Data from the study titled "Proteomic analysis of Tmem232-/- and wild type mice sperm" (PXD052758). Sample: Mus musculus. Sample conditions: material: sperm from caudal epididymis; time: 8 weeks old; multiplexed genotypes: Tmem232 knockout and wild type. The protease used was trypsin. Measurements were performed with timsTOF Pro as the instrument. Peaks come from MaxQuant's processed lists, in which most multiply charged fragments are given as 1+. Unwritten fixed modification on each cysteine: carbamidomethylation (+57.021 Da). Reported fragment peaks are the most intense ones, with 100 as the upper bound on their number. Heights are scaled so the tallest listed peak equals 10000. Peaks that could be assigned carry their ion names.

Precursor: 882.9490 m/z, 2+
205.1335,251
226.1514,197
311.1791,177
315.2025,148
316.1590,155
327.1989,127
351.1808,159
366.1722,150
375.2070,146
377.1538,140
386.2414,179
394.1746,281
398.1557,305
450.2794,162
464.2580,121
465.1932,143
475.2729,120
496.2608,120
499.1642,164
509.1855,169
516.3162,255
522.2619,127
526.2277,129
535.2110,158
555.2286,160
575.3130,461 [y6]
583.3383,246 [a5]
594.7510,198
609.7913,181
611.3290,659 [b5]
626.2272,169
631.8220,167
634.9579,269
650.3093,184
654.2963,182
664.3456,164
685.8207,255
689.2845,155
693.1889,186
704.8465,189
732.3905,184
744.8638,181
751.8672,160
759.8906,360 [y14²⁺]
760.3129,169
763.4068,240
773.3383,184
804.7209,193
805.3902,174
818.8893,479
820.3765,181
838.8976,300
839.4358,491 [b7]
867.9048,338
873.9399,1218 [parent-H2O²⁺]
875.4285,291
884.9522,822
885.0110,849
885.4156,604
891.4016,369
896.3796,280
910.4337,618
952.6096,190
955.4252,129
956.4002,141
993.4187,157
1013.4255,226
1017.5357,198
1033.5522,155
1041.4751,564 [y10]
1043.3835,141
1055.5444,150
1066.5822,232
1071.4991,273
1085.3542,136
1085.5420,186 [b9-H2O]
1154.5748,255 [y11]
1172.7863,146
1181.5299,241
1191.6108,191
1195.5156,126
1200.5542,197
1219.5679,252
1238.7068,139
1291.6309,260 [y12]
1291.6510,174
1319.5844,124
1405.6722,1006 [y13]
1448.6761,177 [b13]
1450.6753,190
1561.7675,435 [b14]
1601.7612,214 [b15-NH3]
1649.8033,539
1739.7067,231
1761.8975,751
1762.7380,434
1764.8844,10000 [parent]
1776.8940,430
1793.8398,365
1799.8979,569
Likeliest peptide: VFINHLDTYSSGNIGK (confidence 0.99)
Elemental formula: C79H121N21O25
Mass error: -0.5 ppm
Matched intensity: 45%
Bonds covered: 9 of 15
Protein match: Adenylate kinase 7 (Ak7, F8WIC0)
Protein positions: 19-34
Measured neutral mass: 1763.883 Da
Residues the ladder does not order: V1-F2, T8-S10, S11-N13, G15-K16